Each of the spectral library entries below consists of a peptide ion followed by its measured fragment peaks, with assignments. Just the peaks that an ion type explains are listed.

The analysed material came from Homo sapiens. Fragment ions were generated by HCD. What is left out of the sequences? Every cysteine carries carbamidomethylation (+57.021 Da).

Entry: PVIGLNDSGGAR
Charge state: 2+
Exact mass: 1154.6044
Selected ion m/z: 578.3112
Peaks
158.093 [31] y1-NH3
169.135 [100] a2
175.120 [27] y1
186.089 [16] internal GGA
197.130 [66] b2
202.083 [10] internal SGG
285.158 [10] internal GLN
310.213 [4] b3
360.201 [5] y4
367.235 [4] b4
447.234 [43] y5
562.261 [13] y6
676.304 [26] y7
789.393 [15] y8
846.412 [77] y9
959.496 [75] y10
1058.569 [12] y11
END
Certainty: 99%

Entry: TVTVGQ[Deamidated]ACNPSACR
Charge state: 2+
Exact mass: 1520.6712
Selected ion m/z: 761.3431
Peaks
158.093 [5] y1-NH3
173.129 [100] a2
175.119 [43] y1
183.114 [6] b2-H2O
201.124 [51] b2
258.145 [11] internal TVG
284.161 [44] b3-H2O
302.172 [32] b3
335.151 [8] y2
383.231 [5] b4-H2O
387.188 [6] internal TVGQ[Deamidated]
573.244 [11] y5-NH3
590.272 [44] y5
704.317 [12] y6
864.344 [21] y7
935.385 [34] y8
1064.428 [15] y9
1103.440 [5] y10-H2O
1104.431 [5] y10-NH3
1121.451 [93] y10
1220.522 [22] y11
1321.571 [23] y12
END
Certainty: 99%